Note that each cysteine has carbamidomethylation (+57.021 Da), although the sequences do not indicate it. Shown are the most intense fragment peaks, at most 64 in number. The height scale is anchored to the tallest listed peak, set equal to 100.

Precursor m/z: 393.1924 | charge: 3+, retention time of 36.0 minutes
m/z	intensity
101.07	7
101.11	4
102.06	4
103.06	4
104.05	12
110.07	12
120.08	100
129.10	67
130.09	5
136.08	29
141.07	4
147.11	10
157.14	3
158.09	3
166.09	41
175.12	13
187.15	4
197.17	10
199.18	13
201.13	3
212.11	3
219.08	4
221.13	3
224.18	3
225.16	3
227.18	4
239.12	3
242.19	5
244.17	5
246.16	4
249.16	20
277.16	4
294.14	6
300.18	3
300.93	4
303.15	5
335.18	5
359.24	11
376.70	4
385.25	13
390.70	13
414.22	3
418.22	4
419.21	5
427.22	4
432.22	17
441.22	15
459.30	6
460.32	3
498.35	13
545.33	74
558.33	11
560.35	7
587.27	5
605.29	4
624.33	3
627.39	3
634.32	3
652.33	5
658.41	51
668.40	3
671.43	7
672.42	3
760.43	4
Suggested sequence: YIHTHQTMF
Assignment confidence: 98%
Competing matches: -
PTMs: none
Formula: C54H76N14O14S
Precursor mass error: +14.2 ppm
Intensity explained: 39%
Cleavages seen: 6 of 8
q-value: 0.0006
Precursor neutral mass: 1176.555 Da
Peptide ends: one end was not made by the enzyme
Order not fixed by the main ion series: Y1-I2, T4-H5
Annotation: 120.08: imm F | 166.09: y1+ | 136.08: imm Y | 249.16: a2+ | 432.22: b7-H2O++ | 441.22: b7++ | 390.70: b6++ | 104.05: imm M | 110.07: imm H | 101.07: imm Q | 652.33: b5+ | 277.16: b2+ | 414.22: b3+ | 624.33: a5+ | 634.32: b5-H2O+

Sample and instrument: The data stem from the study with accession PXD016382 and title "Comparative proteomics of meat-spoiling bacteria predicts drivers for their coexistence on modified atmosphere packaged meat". Experimental condition: material: bacterial cells; medium: meat simulation medium; time: exponential growth phase. Proteolytic enzyme: trypsin. Spectra from Q Exactive HF-X, fragmentation method HCD.